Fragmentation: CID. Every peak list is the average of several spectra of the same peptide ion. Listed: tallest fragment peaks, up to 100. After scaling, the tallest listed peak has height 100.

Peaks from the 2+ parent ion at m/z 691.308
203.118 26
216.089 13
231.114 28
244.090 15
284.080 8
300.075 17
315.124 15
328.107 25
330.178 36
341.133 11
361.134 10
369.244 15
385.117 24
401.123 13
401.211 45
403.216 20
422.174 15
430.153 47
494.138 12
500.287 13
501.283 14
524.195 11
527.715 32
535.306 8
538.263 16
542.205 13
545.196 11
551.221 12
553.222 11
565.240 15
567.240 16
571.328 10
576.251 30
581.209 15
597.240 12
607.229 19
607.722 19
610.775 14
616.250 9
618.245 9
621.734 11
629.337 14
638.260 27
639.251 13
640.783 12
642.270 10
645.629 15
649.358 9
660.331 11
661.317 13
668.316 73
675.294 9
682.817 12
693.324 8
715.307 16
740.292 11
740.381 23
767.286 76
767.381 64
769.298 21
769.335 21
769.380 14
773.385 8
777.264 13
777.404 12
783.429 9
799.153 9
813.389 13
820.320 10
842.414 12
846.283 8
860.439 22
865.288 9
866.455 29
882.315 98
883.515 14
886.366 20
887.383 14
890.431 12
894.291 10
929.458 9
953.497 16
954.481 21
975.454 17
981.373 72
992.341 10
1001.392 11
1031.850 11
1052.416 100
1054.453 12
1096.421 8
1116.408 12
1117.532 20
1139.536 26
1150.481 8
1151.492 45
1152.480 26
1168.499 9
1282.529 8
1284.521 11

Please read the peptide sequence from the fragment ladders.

The precursor appears at m/z 691.308 with charge 2+; its neutral mass is 1380.601 Da.

Series: y; read from: C-terminus; start: water plus a proton (19.018):
y ion 422.174: +403.156 = a stretch of undetermined residues
y ion 551.221: +129.047 = E
y ion 638.260: +87.039 = S
y ion 767.286: +129.026 = E
y ion 882.315: +115.029 = D
y ion 981.373: +99.058 = V
y ion 1052.416: +71.043 = A
y ion 1151.492: +99.076 = V
y ion 1282.529: +131.037 = M
Taking the last y ion from MH+ leaves 99.08 = V

From a start of one proton (1.007), the b ions read from the N-terminal end:
b2 231.114: +230.107 = a mass that would fit E + T, or M + V
b3 330.178: +99.064 = V
b4 401.211: +71.033 = A
b5 500.287: +99.076 = V

Combined: VMVAVDESE(403.156 Da). These steps give only the mass of each gap.

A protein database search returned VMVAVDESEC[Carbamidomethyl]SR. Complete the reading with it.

403.156 = C[Carbamidomethyl]SR (calculated 403.164)
Whole peptide: calculated 1380.601 Da, measured 1380.601.

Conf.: secure, 99%
Fragment ions: 422.174 is y3 +C[Carbamidomethyl]SR, 551.221 is y4 +E, 638.260 is y5 +S, 767.286 is y6 +E, 882.315 is y7 +D, 981.373 is y8 +V, 1052.416 is y9 +A, 1151.492 is y10 +V, 576.251 is y10++, 1282.529 is y11 +M, 231.114 is b2 +VM, 330.178 is b3 +V, 401.211 is b4 +A, 500.287 is b5 +V, 865.288 is y7-NH3, 567.240 is y10-H2O++, 813.389 is b8-H2O, 203.118 is a2, 1152.480 is y10 isotope